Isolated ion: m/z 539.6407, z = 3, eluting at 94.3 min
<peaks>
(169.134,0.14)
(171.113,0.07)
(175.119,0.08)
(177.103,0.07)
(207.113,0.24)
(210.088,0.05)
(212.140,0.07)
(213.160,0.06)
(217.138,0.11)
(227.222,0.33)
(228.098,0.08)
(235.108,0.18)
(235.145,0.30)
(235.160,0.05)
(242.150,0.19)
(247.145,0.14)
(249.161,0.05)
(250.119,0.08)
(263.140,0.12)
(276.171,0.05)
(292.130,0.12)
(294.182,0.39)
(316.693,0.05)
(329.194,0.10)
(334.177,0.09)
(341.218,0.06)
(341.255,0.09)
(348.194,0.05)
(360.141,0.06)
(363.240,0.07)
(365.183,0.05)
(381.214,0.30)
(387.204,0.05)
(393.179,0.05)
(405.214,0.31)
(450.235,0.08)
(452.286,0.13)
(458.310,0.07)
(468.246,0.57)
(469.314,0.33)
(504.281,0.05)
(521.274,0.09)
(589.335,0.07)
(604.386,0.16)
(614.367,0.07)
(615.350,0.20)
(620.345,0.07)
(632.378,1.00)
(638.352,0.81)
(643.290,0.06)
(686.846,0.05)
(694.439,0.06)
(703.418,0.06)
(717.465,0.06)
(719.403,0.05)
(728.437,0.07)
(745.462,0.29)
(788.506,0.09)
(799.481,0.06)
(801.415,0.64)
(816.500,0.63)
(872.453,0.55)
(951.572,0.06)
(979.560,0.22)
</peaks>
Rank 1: KVIQYLAYVASSFK
Est. probability: 99%
Modifications: none
Theoretical neutral mass: 1615.8974 Da
Error: +1.8 ppm
Bonds covered: 9 of 13
Protein: Myosin-9a isoform X1 (myh9a, A0A8M2BD16)
Organism: Danio rerio
Precursor neutral mass: 1615.900 Da
Order not fixed by the main ion series: K1-I3, V9-A10, F13-K14
Fragment ions: b5 at 632.378, y6 at 638.352, y7 at 801.415, b7 at 816.500, y4 at 468.246, y8 at 872.453, y2 at 294.182, b4 at 469.314, int. IQY at 405.214, y3 at 381.214, int. YV-CO at 235.145, b6 at 745.462, int. AY-CO at 207.113, b8 at 979.560, b5-NH3 at 615.350, int. IQ at 242.150, int. AY at 235.108, a5 at 604.386, b4-NH3 at 452.286, int. QY at 292.130, int. YV at 263.140, a7 at 788.506, int. AYV at 334.177, y5-H2O at 521.274, b3 at 341.255, y4-H2O at 450.235, b5-H2O at 614.367, int. VA at 171.113, y6-H2O at 620.345, b6-NH3 at 728.437, int. VI at 213.160, int. VIQ at 341.218, a8 at 951.572, a6 at 717.465, int. VIQY at 504.281, b4 2+ at 235.160, int. ASSF at 393.179, int. YLA at 348.194, b5 2+ at 316.693, y2-H2O at 276.171

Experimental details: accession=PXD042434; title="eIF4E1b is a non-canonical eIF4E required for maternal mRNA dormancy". The sample was taken from Danio rerio. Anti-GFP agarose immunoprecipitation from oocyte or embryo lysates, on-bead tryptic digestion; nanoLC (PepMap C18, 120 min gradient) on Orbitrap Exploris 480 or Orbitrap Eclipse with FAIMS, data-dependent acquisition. The proteins were cleaved with trypsin. Ion dissociation was performed by HCD.